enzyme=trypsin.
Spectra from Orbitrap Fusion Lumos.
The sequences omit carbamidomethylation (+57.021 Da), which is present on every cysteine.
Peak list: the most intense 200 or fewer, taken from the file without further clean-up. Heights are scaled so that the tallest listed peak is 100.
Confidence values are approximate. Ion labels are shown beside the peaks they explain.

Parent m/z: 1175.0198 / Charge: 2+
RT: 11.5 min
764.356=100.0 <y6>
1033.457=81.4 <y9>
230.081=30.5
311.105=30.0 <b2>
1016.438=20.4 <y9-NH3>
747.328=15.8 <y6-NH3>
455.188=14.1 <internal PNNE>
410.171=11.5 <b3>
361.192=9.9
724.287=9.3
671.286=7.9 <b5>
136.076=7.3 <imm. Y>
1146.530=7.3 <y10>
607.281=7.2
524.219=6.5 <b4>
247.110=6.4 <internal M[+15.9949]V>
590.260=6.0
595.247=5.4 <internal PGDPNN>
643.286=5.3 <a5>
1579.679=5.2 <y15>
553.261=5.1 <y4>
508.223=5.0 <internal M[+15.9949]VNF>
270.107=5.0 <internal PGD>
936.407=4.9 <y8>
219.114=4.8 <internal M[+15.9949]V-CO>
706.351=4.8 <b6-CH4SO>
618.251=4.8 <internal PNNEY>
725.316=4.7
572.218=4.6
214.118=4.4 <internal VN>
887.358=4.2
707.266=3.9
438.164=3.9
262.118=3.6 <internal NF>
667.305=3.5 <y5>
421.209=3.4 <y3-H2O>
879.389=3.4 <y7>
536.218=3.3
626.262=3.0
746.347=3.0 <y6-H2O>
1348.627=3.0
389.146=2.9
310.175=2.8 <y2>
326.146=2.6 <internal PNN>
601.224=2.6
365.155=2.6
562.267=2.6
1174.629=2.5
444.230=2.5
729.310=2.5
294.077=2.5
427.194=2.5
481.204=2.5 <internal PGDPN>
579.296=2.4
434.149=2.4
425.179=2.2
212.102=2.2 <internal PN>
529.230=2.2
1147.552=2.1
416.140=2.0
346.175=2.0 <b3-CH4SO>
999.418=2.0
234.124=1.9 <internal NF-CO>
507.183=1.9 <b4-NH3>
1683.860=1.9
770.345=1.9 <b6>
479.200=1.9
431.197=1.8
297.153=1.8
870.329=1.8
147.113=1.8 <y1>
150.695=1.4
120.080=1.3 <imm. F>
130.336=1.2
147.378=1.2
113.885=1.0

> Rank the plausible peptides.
{"YM[+15.9949]VNFVSGSSDIPGDPNNEYK": "near certain"}

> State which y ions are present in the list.
y1, y2, y4, y5, y6, y7, y8, y9, y10 and y15.